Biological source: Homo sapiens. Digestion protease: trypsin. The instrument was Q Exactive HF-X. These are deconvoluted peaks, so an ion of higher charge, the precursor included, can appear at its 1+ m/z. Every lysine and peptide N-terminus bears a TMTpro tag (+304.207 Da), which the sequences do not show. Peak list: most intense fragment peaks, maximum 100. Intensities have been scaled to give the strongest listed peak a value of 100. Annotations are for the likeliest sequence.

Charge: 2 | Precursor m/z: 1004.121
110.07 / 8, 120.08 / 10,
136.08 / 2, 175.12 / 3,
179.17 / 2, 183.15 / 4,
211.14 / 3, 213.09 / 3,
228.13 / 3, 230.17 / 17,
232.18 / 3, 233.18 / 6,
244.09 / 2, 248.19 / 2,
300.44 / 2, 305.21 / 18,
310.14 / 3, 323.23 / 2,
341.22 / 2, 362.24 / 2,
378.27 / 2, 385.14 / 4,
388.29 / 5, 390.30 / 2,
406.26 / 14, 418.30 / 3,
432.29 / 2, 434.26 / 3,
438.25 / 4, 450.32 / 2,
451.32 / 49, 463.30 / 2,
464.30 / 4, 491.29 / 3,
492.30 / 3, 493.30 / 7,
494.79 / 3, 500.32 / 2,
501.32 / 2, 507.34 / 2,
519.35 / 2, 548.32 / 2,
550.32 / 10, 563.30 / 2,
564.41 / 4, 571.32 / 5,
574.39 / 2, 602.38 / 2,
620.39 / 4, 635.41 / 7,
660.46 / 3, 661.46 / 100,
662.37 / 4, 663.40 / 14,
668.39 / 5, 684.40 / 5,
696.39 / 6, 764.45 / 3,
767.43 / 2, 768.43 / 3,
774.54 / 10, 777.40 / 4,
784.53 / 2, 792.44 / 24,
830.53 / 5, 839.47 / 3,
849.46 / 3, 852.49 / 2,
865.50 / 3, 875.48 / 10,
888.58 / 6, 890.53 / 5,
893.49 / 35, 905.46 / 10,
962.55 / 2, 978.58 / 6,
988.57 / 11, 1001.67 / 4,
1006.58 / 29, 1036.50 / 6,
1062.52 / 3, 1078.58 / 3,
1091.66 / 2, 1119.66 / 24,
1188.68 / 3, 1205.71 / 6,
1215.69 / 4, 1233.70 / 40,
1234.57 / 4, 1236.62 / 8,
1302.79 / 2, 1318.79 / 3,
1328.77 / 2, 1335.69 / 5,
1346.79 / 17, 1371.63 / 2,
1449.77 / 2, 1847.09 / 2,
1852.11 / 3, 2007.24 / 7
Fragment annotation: y1 +K 451.32 | y2 +I 564.41 | y3 +P 661.46 | y4 +I 774.54 | y5 +N 888.58 | y6 +L 1001.67 | b1 +T 406.26 | b2 +S 493.30 | b3 +G 550.32 | b4 +L 663.40 | b5 +E 792.44 | b6 +T 893.49 | b7 +L 1006.58 | b8 +L 1119.66 | b9 +N 1233.70 | b10 +I 1346.79 | b6-H2O 875.48 | b7-H2O 988.57 | b9-H2O 1215.69 | b10-H2O 1328.77 | a1 378.27 | a4 635.41 | a5 764.45 | a6 865.50 | a7 978.58 | a8 1091.66 | a9 1205.71 | a10 1318.79 | prec 2007.24 | int(IP-CO) 183.15 | int(IP) 211.14 | int(LN) 228.13 | int(LLN) 341.22 | intact tag 305.21
Likeliest peptide: TSGLETLLNIPIK
Assignment confidence: 99%
Mods: only the fixed ones
Share of listed intensity explained: 67%
Bonds covered: 12 of 12
Protein: Desmoplakin (DSP, P15924)
Taxon: Homo sapiens
Peptide ends: one end was not made by the enzyme
Order not shown by the fragments: none